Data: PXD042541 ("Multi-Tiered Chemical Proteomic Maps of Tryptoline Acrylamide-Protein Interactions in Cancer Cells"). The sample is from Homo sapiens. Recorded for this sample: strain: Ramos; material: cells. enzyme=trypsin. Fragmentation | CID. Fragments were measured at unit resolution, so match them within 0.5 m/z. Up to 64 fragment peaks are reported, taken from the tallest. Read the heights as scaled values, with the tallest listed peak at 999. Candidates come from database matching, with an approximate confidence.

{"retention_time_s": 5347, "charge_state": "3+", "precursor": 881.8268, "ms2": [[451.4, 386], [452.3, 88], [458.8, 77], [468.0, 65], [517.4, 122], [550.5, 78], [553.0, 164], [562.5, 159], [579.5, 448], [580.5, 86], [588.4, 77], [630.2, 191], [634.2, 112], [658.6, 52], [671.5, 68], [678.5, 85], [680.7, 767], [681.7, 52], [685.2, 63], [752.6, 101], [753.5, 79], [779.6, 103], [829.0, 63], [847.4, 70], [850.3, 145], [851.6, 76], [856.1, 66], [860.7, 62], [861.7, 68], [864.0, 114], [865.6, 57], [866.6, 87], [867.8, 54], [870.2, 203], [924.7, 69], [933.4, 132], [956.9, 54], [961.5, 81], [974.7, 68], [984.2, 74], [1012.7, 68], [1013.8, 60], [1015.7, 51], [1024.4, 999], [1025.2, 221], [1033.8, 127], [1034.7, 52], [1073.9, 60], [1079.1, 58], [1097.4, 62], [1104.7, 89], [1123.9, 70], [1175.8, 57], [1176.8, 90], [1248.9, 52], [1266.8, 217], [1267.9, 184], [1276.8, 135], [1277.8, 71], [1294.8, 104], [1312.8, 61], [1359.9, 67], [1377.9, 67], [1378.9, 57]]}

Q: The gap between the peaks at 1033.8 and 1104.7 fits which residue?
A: Here the gap is 70.9, a match for alanine (A) with its residue mass of 71.0.

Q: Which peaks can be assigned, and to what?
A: y(1) +K[TMTpro] at 451.4 | y(2) +Q at 579.5 | y(3) +V at 678.5 | y(4) +T at 779.6 | y(9) at 1266.8 | y(9)^2+ at 634.2 | b(3) +[TMTpro]-VAS at 562.5 | b(8) at 1033.8 | b(8)^2+ at 517.4 | b(9) +A at 1104.7 | b(9)^2+ at 553.0 | b(10) +A at 1175.8 | b(10)^2+ at 588.4 | b(11) +T at 1276.8 | b(12) +T at 1377.9 | b(17)^2+ at 933.4 | b(20)^2+ +TVQ at 1097.4 | b(8)-18 at 1015.7 | b(11)-18^2+ at 630.2 | b(12)-18 at 1359.9 | b(12)-18^2+ at 680.7 | b(18)-18^2+ at 974.7 | b(19)-18^2+ at 1024.4 | y(1) isotope at 452.3 | y(2) isotope at 580.5 | b(8) isotope at 1034.7 | y(9) isotope at 1267.9 | b(11) isotope at 1277.8 | b(12) isotope at 1378.9

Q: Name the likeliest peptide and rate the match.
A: [TMTpro]-VASVDSAVAATTPTSMATVQK[TMTpro]
Estimated confidence: 99%
Next best: nothing close